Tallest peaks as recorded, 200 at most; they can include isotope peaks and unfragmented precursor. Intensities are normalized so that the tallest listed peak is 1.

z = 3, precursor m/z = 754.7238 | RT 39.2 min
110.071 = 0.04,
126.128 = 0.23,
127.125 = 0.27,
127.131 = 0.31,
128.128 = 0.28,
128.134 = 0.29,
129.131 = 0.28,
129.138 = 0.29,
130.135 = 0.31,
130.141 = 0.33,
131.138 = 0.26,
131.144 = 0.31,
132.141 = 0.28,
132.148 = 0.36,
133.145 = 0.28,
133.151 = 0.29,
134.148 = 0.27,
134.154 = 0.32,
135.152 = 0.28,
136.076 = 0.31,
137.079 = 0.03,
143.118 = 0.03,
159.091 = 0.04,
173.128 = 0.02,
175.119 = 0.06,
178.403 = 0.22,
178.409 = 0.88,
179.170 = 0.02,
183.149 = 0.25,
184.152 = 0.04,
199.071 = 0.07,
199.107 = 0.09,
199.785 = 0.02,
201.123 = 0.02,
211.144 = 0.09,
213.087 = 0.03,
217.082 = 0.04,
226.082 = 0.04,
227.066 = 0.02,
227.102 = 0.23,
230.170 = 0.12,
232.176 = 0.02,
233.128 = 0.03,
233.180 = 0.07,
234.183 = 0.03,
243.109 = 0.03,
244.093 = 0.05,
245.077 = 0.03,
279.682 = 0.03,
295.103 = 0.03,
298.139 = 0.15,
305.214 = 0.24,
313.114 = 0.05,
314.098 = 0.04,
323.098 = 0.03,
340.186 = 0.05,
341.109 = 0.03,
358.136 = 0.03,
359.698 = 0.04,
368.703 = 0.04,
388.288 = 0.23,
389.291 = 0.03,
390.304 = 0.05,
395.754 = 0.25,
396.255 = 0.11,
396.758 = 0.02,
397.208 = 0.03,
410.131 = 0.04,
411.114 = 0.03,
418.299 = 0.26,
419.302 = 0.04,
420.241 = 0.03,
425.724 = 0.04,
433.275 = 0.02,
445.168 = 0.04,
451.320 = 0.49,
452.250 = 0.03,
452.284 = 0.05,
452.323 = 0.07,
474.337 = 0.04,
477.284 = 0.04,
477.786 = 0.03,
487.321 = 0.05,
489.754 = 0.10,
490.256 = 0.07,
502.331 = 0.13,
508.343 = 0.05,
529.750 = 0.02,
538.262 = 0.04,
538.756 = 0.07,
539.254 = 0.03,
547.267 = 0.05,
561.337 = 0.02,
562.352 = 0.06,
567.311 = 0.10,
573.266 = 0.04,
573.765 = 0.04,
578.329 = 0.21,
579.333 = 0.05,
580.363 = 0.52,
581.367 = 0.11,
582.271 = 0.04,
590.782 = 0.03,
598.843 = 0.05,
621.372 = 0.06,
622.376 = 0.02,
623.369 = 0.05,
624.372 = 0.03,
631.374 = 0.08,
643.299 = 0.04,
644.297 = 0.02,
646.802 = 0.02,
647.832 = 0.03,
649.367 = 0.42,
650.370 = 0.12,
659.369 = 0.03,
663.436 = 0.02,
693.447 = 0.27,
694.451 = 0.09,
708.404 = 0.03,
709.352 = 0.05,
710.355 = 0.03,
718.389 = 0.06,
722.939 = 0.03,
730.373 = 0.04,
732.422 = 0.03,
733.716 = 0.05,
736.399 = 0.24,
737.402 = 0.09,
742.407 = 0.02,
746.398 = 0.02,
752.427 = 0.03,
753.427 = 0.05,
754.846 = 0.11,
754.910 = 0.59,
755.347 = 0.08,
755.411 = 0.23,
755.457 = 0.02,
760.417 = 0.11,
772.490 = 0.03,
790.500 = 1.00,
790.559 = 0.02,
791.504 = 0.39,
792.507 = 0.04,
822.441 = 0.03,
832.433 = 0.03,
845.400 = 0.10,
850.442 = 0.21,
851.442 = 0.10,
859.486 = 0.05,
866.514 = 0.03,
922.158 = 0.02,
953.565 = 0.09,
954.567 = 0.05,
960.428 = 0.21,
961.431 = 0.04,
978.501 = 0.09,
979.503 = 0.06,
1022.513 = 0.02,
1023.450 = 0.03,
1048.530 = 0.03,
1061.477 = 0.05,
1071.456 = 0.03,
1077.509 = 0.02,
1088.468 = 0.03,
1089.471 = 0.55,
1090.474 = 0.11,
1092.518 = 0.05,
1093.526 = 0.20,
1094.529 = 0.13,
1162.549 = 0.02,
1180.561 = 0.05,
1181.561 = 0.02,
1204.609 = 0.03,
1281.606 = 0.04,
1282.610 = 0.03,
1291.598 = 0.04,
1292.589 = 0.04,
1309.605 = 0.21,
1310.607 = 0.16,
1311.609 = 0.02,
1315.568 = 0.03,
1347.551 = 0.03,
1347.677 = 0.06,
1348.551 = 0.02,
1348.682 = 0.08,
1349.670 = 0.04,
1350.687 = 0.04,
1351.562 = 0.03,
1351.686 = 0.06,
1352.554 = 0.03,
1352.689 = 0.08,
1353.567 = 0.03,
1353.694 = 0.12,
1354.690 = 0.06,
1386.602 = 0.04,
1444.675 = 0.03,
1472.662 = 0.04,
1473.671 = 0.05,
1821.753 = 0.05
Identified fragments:
mz,ion
451.320,y(1)
580.363,y(2)
693.447,y(3)
790.500,y(4)
395.754,y(4)++
953.565,y(5)
477.284,y(5)++
418.299,b(1)
578.329,b(2)
649.367,b(3)
736.399,b(4)
850.442,b(5)
978.501,b(6)
1093.526,b(7)
1180.561,b(8)
1309.605,b(9)
1472.662,b(10)
562.352,y(2)-H2O
772.490,y(4)-H2O
718.389,b(4)-H2O
832.433,b(5)-H2O
1162.549,b(8)-H2O
1291.598,b(9)-H2O
390.304,a(1)
621.372,a(3)
708.404,a(4)
1281.606,a(9)
1444.675,a(10)
183.149,PL-CO internal
199.071,SE-H2O internal
211.144,PL internal
217.082,SE internal
243.109,NQ internal
244.093,QD internal
340.186,PLE internal
358.136,NQD internal
445.168,SNQD internal
136.076,Imm-Y
305.214,tag ion
126.128,reporter ion
127.125,reporter ion
127.131,reporter ion
128.128,reporter ion
128.134,reporter ion
129.131,reporter ion
129.138,reporter ion
130.135,reporter ion
130.141,reporter ion
131.138,reporter ion
131.144,reporter ion
132.141,reporter ion
132.148,reporter ion
133.145,reporter ion
133.151,reporter ion
134.148,reporter ion
134.154,reporter ion
135.152,reporter ion
137.079,Imm-Y isotope
184.152,PL-CO internal isotope
396.255,y(4)++ isotope
396.758,y(4)++ 2nd isotope
419.302,b(1) isotope
452.323,y(1) isotope
477.786,y(5)++ isotope
579.333,b(2) isotope
581.367,y(2) isotope
622.376,a(3) isotope
650.370,b(3) isotope
694.451,y(3) isotope
737.402,b(4) isotope
791.504,y(4) isotope
792.507,y(4) 2nd isotope
851.442,b(5) isotope
954.567,y(5) isotope
979.503,b(6) isotope
1094.529,b(7) isotope
1181.561,b(8) isotope
1282.610,a(9) isotope
1310.607,b(9) isotope
1311.609,b(9) 2nd isotope
1473.671,b(10) isotope
First choice: [+304.2071]-LC[+57.0215]ASNQDSEYPLEK[+304.2071] - 0.99
Modified residues: a TMTpro tag on the N-terminus, carbamidomethylation on C2 and a TMTpro tag on K14
Molecular formula: C85[13C]14H158N20[15N]4O33S
Monoisotopic mass: 2261.1495 Da
Matched intensity: 62%
Backbone bonds with an ion: 13 of 13
Observed mass: 2261.150 Da
Residues whose order the peaks leave open: none

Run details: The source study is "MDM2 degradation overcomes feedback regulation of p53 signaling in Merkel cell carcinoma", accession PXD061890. Origin (species): Homo sapiens. Proteolysis was carried out with trypsin. Spectra were recorded on Orbitrap Fusion Lumos using HCD fragmentation.